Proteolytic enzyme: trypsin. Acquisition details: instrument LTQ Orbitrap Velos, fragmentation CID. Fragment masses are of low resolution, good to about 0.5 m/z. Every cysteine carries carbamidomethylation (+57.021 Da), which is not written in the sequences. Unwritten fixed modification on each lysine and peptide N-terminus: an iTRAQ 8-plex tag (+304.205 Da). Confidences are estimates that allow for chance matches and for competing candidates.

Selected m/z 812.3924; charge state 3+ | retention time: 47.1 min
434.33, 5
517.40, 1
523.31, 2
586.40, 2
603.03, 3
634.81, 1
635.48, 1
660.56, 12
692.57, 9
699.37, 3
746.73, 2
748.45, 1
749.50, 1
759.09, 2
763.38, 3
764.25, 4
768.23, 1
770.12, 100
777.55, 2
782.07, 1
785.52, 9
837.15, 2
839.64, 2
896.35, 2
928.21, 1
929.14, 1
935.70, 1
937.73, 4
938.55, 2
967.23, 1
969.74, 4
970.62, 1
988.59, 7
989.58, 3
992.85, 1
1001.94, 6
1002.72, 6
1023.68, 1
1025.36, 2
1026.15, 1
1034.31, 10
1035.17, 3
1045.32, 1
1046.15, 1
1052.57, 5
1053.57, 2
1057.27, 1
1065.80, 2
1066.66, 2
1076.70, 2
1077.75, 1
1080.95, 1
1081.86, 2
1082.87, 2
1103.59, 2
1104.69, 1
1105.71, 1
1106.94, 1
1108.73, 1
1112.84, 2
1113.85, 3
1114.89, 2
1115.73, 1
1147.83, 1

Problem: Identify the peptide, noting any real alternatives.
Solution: EM[Oxidation]IFVGRDDCELM[Oxidation]LQSR
Match confidence: confident

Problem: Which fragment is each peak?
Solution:
mz,ion
1052.57,y8
434.33,b1
692.57,b9^2
1053.57,y8 iso1

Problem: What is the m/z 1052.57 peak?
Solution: What appears at m/z 1052.57 is y8, namely the last 8 residues (CELMLQSR), charge 1+.

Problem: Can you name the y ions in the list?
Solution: y8.

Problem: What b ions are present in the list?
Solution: b1 and b9.